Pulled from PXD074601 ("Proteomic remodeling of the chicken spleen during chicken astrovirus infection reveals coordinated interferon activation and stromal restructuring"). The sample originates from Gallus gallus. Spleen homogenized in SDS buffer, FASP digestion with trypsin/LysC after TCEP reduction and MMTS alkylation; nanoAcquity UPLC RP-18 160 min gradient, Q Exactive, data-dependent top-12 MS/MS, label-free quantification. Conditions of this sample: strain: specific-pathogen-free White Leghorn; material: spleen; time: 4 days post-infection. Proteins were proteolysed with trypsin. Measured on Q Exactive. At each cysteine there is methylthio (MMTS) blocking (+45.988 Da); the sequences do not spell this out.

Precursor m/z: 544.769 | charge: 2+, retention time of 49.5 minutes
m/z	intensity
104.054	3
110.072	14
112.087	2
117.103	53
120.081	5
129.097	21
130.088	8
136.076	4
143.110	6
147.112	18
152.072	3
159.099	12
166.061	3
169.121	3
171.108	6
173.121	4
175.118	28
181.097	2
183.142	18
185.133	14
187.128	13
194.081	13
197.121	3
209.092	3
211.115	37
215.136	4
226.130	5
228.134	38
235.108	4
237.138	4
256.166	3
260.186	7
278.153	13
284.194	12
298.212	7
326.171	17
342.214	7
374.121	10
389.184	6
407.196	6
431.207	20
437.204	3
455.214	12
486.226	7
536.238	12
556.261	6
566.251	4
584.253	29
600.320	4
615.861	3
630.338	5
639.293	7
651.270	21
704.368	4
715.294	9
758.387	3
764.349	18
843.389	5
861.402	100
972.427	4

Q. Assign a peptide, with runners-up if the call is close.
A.
1. VQPLDEEMK (99%)

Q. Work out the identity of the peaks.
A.
  104.05 immonium M
  130.09 y1-NH3
  147.11 y1
  228.13 b2
  278.15 y2
  326.17 internal PLD
  374.12 internal DEE
  389.18 y3-H2O
  407.20 y3
  431.21 y7(2+)
  455.21 internal PLDE
  486.23 y8-H2O(2+)
  536.24 y4
  584.25 internal PLDEE
  651.27 y5
  715.29 internal PLDEEM
  764.35 y6
  843.39 y7-H2O
  861.40 y7
  972.43 y8-NH3

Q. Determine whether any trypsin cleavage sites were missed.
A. No missed cleavages.

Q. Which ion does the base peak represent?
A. The peak at m/z 861.402 comes from y7, that is, the last 7 residues (PLDEEMK), charge 1+.